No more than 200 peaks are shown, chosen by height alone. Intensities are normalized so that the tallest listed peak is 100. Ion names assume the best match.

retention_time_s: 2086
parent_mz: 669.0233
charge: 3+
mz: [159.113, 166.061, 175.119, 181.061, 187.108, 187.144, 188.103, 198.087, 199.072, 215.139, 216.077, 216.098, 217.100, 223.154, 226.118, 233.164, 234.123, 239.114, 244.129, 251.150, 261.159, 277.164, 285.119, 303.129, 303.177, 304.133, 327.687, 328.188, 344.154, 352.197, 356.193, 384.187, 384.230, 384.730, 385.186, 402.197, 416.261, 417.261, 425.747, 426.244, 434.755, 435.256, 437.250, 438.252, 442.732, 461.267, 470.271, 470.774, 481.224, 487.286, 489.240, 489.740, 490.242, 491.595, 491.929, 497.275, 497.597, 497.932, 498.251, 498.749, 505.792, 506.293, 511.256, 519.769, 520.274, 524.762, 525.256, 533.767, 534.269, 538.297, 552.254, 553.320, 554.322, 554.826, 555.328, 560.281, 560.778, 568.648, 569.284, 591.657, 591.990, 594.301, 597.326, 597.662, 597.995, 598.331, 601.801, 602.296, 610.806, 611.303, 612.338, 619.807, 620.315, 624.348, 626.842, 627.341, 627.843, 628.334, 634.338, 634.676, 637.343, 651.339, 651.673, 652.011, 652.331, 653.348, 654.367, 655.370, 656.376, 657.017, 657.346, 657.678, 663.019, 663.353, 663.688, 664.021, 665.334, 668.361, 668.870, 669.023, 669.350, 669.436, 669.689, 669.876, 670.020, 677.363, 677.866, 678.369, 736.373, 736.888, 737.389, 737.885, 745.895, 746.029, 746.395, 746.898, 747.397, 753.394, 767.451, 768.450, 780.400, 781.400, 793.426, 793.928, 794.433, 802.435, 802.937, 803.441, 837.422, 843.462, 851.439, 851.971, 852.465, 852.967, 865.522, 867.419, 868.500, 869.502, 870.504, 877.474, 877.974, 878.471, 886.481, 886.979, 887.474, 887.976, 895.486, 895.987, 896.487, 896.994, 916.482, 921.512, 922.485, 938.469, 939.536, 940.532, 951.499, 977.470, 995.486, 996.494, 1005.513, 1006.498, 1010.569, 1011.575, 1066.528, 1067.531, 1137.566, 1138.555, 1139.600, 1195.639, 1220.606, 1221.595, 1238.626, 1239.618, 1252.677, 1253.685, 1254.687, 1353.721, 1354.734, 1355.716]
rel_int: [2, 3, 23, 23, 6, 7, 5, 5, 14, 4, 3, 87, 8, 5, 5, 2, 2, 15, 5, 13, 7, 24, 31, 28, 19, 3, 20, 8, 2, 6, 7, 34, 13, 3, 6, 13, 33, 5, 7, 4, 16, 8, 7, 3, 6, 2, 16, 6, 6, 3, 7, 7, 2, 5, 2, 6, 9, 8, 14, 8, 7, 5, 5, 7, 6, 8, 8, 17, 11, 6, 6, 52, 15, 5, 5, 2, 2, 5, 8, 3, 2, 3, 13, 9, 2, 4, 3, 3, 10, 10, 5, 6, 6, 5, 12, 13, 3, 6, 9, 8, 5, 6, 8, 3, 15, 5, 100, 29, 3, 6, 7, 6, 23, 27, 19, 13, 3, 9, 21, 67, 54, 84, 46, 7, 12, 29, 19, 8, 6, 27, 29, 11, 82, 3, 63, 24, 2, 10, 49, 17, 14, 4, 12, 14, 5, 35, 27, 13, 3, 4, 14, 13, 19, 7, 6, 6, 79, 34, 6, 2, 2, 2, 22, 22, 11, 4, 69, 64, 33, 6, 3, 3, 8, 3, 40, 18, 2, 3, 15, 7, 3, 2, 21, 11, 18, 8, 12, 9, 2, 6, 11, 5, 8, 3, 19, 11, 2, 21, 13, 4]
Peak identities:
int. SV-CO: 159.113
y1: 175.119
int. SV: 187.108
int. TL-CO: 187.144
a2: 188.103
b2-H2O: 198.087
b2-NH3: 199.072
int. TL: 215.139
b2: 216.098
b2+i: 217.100
int. IH-CO: 223.154
int. AAT-H2O: 226.118
int. HT: 239.114
int. AAT: 244.129
int. IH: 251.150
y4(2+): 277.164
b3-H2O: 285.119
b3: 303.129
y2: 303.177
b3+i: 304.133
y5(2+): 327.687
y5(2+)+i: 328.188
int. TGGQ: 344.154
int. IHT: 352.197
b4-H2O: 384.187
y6(2+): 384.230
y6(2+)+i: 384.730
b4: 402.197
y3: 416.261
y3+i: 417.261
y7-H2O(2+): 425.747
y7(2+): 434.755
y7(2+)+i: 435.256
int. SVIH: 437.250
int. SVIH+i: 438.252
y8-H2O(2+): 461.267
y8(2+): 470.271
y8(2+)+i: 470.774
b10-H2O(2+): 489.240
b10-NH3(2+): 489.740
b10-NH3(2+)+i: 490.242
b5-H2O: 497.275
b10(2+): 498.251
b10(2+)+i: 498.749
y9(2+): 505.792
y9(2+)+i: 506.293
b11-H2O(2+): 524.762
b11-NH3(2+): 525.256
b11(2+): 533.767
b11(2+)+i: 534.269
y4: 553.320
y4+i: 554.322
y4+2i: 555.328
b12-H2O(2+): 560.281
b12-H2O(2+)+i: 560.778
b12(2+): 569.284
y17(3+): 597.326
y17(3+)+i: 597.662
y17(3+)+2i: 597.995
y17(3+)+3i: 598.331
b13-H2O(2+): 610.806
b13-NH3(2+): 611.303
b13(2+): 619.807
y12(2+): 626.842
y12(2+)+i: 627.341
y12(2+)+2i: 627.843
b6-H2O: 634.338
y5-NH3: 637.343
y5: 654.367
y5+i: 655.370
y5+2i: 656.376
precursor-H2O(3+): 663.019
precursor-H2O(3+)+i: 663.353
precursor-H2O(3+)+2i: 663.688
precursor-H2O(3+)+3i: 664.021
precursor(3+): 669.023
y13(2+): 677.363
y13(2+)+i: 677.866
y13(2+)+2i: 678.369
y14-H2O(2+): 736.888
y14-NH3(2+): 737.389
y14-NH3(2+)+i: 737.885
y14(2+): 745.895
y14(2+)+i: 746.395
y14(2+)+2i: 746.898
y14(2+)+3i: 747.397
b7: 753.394
y6: 767.451
y6+i: 768.450
y15-H2O(2+): 793.426
y15-NH3(2+): 793.928
y15-NH3(2+)+i: 794.433
y15(2+): 802.435
y15(2+)+i: 802.937
y15(2+)+2i: 803.441
y16-NH3(2+): 843.462
y16(2+): 851.971
y16(2+)+i: 852.465
y16(2+)+2i: 852.967
y7: 868.500
y7+i: 869.502
y7+2i: 870.504
y17-H2O(2+): 886.481
y17-H2O(2+)+i: 886.979
y17-H2O(2+)+2i: 887.474
y17-H2O(2+)+3i: 887.976
y17(2+): 895.486
y17(2+)+i: 895.987
y17(2+)+2i: 896.487
y17(2+)+3i: 896.994
y8: 939.536
y8+i: 940.532
b10-H2O: 977.470
b10: 995.486
b10+i: 996.494
y9: 1010.569
y9+i: 1011.575
b11: 1066.528
b11+i: 1067.531
b12: 1137.566
b13-H2O: 1220.606
b13-NH3: 1221.595
y12: 1252.677
y12+i: 1253.685
y12+2i: 1254.687
y13: 1353.721
y13+i: 1354.734
Match: SQSVIHTGGQAATLTHLQR
Assignment confidence: very strong, 99%
Formula: C84H141N29O28; Share of listed intensity explained: 79%; Protein match: Sulfate adenylyltransferase subunit 2 (cysD, A1BAB5); Protein's organism: Paracoccus denitrificans; Peptide ends: one end was not made by the enzyme; Residues whose order the peaks leave open: S1-Q2, G8-Q10

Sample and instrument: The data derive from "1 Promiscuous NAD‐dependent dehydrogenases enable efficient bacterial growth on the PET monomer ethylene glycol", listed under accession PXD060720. The sample is from Paracoccus denitrificans SD1. The protease used was trypsin. Fragmentation was carried out by HCD, with Orbitrap Exploris 480 as the instrument.